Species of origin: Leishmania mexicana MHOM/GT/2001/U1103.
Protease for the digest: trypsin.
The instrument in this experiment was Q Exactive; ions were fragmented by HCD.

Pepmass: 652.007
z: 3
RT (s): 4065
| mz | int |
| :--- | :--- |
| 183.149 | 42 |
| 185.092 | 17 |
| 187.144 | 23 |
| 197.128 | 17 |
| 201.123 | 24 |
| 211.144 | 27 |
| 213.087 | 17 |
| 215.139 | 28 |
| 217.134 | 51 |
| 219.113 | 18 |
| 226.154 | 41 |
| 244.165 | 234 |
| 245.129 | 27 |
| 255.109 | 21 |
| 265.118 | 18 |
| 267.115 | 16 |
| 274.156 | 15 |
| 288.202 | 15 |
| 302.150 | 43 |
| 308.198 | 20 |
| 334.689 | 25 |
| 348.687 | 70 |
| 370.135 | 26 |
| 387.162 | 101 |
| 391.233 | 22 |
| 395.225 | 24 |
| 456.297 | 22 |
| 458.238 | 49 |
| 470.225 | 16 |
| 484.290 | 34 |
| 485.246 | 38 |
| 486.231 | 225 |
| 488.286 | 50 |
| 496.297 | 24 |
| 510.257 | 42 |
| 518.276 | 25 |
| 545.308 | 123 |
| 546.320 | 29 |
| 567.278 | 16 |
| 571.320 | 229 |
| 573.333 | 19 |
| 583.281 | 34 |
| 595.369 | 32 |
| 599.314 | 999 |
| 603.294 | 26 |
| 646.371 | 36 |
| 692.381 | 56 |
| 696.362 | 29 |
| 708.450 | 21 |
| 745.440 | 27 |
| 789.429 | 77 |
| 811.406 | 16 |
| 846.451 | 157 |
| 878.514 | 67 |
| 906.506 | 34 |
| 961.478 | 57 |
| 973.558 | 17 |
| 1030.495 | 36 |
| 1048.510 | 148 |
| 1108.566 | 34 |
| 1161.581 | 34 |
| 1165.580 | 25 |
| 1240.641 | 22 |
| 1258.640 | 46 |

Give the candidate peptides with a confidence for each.
DRDVLPPLSDGPFGPFPK (confidence 99%)

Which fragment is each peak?
244.165 y2, 391.233 y3, 488.286 y4, 545.308 y5, 692.381 y6, 789.429 y7, 846.451 y8, 961.478 y9, 1048.510 y10, 1258.640 y12, 387.162 b3, 486.231 b4, 599.314 b5, 696.362 b6, 348.687 b6++, 906.506 b8, 1108.566 b10, 1165.580 b11, 226.154 y2-H2O, 1030.495 y10-H2O, 1240.641 y12-H2O, 255.109 b2-NH3, 370.135 b3-NH3, 458.238 a4, 571.320 a5, 878.514 a8, 183.149 internal LP-CO, 201.123 internal LS, 211.144 internal LP, 217.134 internal PF-CO, 245.129 internal PF, 302.150 internal GPF, 308.198 internal LPP, 470.225 internal PLSDG, 484.290 internal RDVL, 510.257 internal PPLSD, 567.278 internal PPLSDG

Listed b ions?
b3, b4, b5, b6, b8, b10 and b11.

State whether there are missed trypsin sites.
The missed-cleavage count is 1, with no cut after R2.